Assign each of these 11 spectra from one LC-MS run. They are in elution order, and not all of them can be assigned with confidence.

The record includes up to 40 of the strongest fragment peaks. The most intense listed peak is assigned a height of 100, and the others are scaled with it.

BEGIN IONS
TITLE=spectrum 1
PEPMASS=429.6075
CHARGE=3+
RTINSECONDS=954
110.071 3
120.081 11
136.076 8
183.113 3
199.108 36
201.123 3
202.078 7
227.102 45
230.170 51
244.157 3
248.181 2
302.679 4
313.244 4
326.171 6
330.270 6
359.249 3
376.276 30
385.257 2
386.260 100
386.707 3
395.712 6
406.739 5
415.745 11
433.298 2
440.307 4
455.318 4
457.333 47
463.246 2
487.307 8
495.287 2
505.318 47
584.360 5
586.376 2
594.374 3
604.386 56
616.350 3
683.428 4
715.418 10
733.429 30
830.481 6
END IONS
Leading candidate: VK[TMT6plex]PEVEK[TMT6plex], probability 99%
Calculated mass: 1285.8011 Da; Cleavages seen: 6 of 6; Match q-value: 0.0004; Order taken from the database: none
Annotation:
y3	604.39
whole tag	230.17
y2	505.32
b2	457.33
PE internal	227.10
PE-CO internal	199.11
y4	733.43
y1	376.28
y5^2	415.75
y4-H2O	715.42
y2-H2O	487.31
PEV internal	326.17
y5	830.48
y5-H2O^2	406.74
K[TMT6plex]PE internal	584.36
b2-NH3	440.31
K[TMT6plex]P internal	455.32
b4	683.43
y6^2	594.37
y2-H2O^2	244.16
y1-NH3	359.25
y3-H2O	586.38

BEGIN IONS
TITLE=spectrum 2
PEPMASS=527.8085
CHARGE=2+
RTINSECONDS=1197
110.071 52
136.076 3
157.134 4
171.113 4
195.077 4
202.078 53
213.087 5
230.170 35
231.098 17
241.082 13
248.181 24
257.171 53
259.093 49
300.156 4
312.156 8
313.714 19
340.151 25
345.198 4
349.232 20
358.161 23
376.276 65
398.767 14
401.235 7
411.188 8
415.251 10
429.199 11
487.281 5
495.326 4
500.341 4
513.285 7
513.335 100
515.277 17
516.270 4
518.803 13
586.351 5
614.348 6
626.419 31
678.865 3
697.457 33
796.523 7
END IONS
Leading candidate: EEVALHK[TMT6plex], probability 99%
Calculated mass: 1053.6021 Da; Cleavages seen: 5 of 6; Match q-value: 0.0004; Source protein: Pyruvate dehydrogenase E1 component subunit alpha (pdhA, A0A411DTJ5); Residues: 257-263; Order taken from the database: none
Annotation:
y2	513.34
y1	376.28
Imm-H	110.07
b2	259.09
whole tag	230.17
y4	697.46
y3	626.42
b3-H2O	340.15
b3	358.16
y4^2	349.23
a2	231.10
y5^2	398.77
b2-H2O	241.08
prec-H2O^2	518.80
b4	429.20
b4-H2O	411.19
y5	796.52
EVA internal	300.16
VA internal	171.11
y2-H2O	495.33

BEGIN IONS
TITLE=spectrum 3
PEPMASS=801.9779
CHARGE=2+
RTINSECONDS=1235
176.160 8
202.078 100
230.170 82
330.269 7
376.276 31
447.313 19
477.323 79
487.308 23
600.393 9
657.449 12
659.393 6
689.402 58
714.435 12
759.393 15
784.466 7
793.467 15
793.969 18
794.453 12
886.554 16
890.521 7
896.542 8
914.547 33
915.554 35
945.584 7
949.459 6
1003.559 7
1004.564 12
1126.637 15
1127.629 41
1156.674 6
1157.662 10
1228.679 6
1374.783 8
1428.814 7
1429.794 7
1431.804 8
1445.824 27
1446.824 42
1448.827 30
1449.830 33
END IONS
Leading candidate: K[TMT6plex]EINSLPDTK[TMT6plex], probability 55% / K[TMT6plex]EINSIPDTK[TMT6plex], probability 25% / [TMT6plex]-KEINSIPDTK[TMT6plex], probability 5%
Annotation, taking the likeliest candidate:
whole tag	230.17
y2	477.32
y4	689.40
b6 13C	915.55
b6	914.55
y1	376.28
b2	487.31
prec-NH3^2 13C	793.97
a6	886.55
prec-NH3^2	793.47
b8	1126.64
b4	714.44
b3	600.39
b6-H2O	896.54
a1	330.27
y7	1003.56

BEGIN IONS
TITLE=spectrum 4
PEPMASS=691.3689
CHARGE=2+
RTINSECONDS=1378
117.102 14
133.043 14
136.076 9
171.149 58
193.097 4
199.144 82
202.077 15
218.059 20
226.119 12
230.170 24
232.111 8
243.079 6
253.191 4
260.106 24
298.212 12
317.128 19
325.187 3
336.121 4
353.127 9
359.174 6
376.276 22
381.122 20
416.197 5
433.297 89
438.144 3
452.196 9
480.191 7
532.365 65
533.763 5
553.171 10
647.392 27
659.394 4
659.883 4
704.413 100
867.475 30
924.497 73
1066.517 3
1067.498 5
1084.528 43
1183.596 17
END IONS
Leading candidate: VVVC[Carbamidomethyl]GYGDVGK[TMT6plex], probability 99%
Calculated mass: 1380.7274 Da; Cleavages seen: 9 of 10; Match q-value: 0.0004; Order taken from the database: none
Annotation:
y5	704.41
y2	433.30
b2	199.14
y7	924.50
y3	532.37
a2	171.15
y8	1084.53
y6	867.48
y4	647.39
VC[Carbamidomethyl] internal	260.11
whole tag	230.17
y1	376.28
C[Carbamidomethyl]G internal	218.06
C[Carbamidomethyl]GY internal	381.12
VC[Carbamidomethyl]G internal	317.13
y9	1183.60
Imm-C(cam)	133.04
b3	298.21
Imm-Y	136.08
VC[Carbamidomethyl]-CO internal	232.11
VC[Carbamidomethyl]GY internal	480.19
VVC[Carbamidomethyl] internal	359.17
VVC[Carbamidomethyl]G internal	416.20
y8-H2O^2	533.76
y8-NH3	1067.50
YGD internal	336.12
y8-H2O	1066.52
C[Carbamidomethyl]GYG internal	438.14

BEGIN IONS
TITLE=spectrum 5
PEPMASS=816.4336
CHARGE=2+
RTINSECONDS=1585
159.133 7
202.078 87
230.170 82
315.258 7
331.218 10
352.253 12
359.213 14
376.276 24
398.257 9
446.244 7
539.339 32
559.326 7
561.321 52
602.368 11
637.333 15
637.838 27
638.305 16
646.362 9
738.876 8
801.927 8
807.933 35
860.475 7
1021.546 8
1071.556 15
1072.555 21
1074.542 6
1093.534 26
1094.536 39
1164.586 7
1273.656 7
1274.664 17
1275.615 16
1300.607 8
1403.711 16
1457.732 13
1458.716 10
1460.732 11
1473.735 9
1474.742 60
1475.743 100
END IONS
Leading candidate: [TMT6plex]-ESLSVNPDYK[TMT6plex] with a sodium ion in place of a proton (+21.982 Da); the site is not settled, probability 90%
Annotation:
whole tag	230.17
y2	539.34
b8	1093.53
y1	376.28
y9^2	637.33
b1	359.21
a1	331.22
b4	646.36
y9	1273.66
b3	559.33
b2	446.24

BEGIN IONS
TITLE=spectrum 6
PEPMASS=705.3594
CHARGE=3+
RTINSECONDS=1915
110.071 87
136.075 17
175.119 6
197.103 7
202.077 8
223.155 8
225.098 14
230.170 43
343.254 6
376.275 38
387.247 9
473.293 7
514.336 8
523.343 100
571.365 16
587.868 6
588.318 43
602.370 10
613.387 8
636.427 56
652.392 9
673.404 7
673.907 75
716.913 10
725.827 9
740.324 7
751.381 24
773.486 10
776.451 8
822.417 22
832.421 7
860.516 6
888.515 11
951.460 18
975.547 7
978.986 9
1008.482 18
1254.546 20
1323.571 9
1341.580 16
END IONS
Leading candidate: [TMT6plex]-SGVDYAEGMDSHIFK[TMT6plex], probability 99%
Calculated mass: 2113.0556 Da; Cleavages seen: 12 of 14; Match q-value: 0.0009; Source protein: Alpha-amylase (EU348_01395, A0A411DHQ8); Residues: 160-174; Specificity: one end was not made by the enzyme; Order taken from the database: S1-V3
Annotation:
y2	523.34
Imm-H	110.07
y3	636.43
b4	588.32
whole tag	230.17
y1	376.28
b5	751.38
b6	822.42
b10	1254.55
b7	951.46
b8	1008.48
Imm-Y	136.08
b11	1341.58
SH internal	225.10
y4	773.49
y4^2	387.25
b11-H2O	1323.57
SH-CO internal	197.10
b3	473.29
y6	975.55
y5	860.52

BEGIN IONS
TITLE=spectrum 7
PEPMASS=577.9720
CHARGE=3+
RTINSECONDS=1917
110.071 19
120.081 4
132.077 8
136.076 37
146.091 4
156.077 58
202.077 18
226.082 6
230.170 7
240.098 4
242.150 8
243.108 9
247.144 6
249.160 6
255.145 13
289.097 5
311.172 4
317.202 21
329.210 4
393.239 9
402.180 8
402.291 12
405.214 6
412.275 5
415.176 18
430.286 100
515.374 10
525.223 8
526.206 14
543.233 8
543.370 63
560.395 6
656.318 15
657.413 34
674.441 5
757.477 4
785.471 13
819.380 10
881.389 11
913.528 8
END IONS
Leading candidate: [TMT6plex]-SLINQQYLQC[Carbamidomethyl]VH, probability 99%
Calculated mass: 1730.8977 Da; Cleavages seen: 11 of 11; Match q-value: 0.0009; Source protein: DinB family protein (EU348_14585, A0A411DPV2); Residues: 121-132; Specificity: one end was not made by the enzyme; Order taken from the database: none
Annotation:
b2	430.29
b3	543.37
y1	156.08
Imm-Y	136.08
b4	657.41
b1	317.20
Imm-H	110.07
y3	415.18
y5	656.32
y4-NH3	526.21
b5	785.47
y2	255.15
a2	402.29
y6	819.38
a3	515.37
NQ internal	243.11
y4-H2O	525.22
b6	913.53
LQ internal	242.15
LQC[Carbamidomethyl] internal	402.18
y4	543.23
whole tag	230.17
QYL internal	405.21
QC[Carbamidomethyl] internal	289.10
b2-H2O	412.28
a5	757.48

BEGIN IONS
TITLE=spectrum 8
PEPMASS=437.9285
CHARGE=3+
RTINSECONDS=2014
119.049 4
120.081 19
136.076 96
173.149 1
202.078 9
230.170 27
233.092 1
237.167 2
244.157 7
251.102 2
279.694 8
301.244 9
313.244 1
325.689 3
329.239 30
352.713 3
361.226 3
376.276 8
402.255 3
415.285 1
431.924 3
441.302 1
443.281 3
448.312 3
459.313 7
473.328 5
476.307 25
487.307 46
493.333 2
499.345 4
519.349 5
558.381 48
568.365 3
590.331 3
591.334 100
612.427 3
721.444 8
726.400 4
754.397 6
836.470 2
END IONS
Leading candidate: [TMT6plex]-VFDYVT[Dehydrated]K[TMT6plex], probability 90%
Calculated mass: 1310.7640 Da; Cleavages seen: 6 of 6; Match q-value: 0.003; Order taken from the database: none
Annotation:
b3	591.33
Imm-Y	136.08
y3	558.38
b1	329.24
whole tag	230.17
b2	476.31
Imm-F	120.08
a1	301.24
y1	376.28
y3^2	279.69
y4	721.44
y2	459.31
b4	754.40
a4	726.40
y4^2	361.23
a2	448.31
y4-NH3^2	352.71
prec-H2O^3	431.92
y5	836.47
y2-H2O	441.30

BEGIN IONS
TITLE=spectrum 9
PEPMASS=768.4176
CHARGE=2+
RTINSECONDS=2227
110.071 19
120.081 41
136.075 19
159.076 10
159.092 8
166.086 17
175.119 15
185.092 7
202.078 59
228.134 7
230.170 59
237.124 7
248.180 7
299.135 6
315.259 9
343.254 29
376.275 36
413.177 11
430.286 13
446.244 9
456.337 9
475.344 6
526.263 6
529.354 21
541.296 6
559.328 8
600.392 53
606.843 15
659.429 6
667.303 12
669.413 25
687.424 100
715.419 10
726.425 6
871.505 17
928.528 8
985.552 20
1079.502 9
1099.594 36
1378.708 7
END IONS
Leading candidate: [TMT6plex]-ISVASPSGGNLSAF, probability 99%
Calculated mass: 1534.8194 Da; Cleavages seen: 11 of 13; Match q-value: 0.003; Specificity: one end was not made by the enzyme; Order taken from the database: P6-S7, L11-S12
Annotation:
b5	687.42
whole tag	230.17
b4	600.39
Imm-F	120.08
b10	1099.59
b1	343.25
b5-H2O	669.41
b3	529.35
b9	985.55
y1	166.09
b7	871.51
b2	430.29
PSGGN internal	413.18
AS internal	159.08
a1	315.26
b8	928.53
NL internal	228.13
SP internal	185.09
y2	237.12
a5	659.43
PSGGNL internal	526.26
PSGG internal	299.14

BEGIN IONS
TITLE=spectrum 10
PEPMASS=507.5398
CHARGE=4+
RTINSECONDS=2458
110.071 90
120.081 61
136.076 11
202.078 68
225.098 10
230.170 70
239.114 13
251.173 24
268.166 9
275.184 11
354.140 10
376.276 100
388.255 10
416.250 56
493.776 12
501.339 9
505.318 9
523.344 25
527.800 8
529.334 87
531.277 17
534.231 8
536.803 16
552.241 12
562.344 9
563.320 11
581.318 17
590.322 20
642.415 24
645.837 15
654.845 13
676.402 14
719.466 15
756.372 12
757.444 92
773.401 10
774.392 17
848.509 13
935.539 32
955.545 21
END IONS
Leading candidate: [TMT6plex]-WILDPTHSEIT[Dehydrated]FK[TMT6plex], probability 80%
Annotation:
y1	376.28
b4	757.44
Imm-H	110.07
b2	529.33
whole tag	230.17
Imm-F	120.08
b1	416.25
y6	935.54
y2	523.34
b3	642.42
b6	955.55
b8^2	590.32
b8-H2O^2	581.32
y7^2	536.80
y4	719.47
b9-H2O^2	645.84
b9^2	654.85
TH internal	239.11
y5	848.51
PTHSE internal	552.24
HS internal	225.10
a1	388.26
HSE internal	354.14
a2	501.34
y7-H2O^2	527.80

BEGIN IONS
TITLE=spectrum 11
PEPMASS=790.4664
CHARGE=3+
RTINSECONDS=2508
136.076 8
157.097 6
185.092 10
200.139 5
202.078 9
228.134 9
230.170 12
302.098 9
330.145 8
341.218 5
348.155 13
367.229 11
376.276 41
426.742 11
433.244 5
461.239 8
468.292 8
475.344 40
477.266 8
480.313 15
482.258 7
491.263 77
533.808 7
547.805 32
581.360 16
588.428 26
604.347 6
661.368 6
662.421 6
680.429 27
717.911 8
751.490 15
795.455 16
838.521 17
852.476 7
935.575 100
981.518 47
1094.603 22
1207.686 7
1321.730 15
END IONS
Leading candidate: [TMT6plex]-HITVN[Deamidated]GEILNIPSYLVK[TMT6plex], probability 99%
Calculated mass: 2368.3772 Da; Cleavages seen: 16 of 16; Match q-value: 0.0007; Source protein: Small ribosomal subunit protein uS4 (rpsD, A0A411DNE1); Residues: 121-137; Order taken from the database: none
Annotation:
y6	935.58
b7^2	491.26
b7	981.52
y1	376.28
y2	475.34
b8^2	547.81
b4	680.43
y3	588.43
b8	1094.60
y5	838.52
b5	795.46
b3	581.36
y4	751.49
b10	1321.73
b2	480.31
PSY internal	348.16
whole tag	230.17
b1	367.23
b6^2	426.74
PS internal	185.09
LN internal	228.13
N[Deamidated]GE internal	302.10
y6^2	468.29
Imm-Y	136.08
IPSY internal	461.24
PSY-H2O internal	330.15
b11^2	717.91
b7-H2O^2	482.26
b6	852.48
b9	1207.69
b9^2	604.35
b4-H2O	662.42
b10^2	661.37
PS-CO internal	157.10
ILN internal	341.22
LN-CO internal	200.14

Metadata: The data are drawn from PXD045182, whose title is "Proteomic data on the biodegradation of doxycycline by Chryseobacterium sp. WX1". Source species: Chryseobacterium sp. P567. Sample conditions: strain: WX1; material: cells; time: 24 h; medium: doxycycline degradation medium. The peptides result from digestion with trypsin. Mass spectrometer Orbitrap Exploris 480, fragmentation HCD.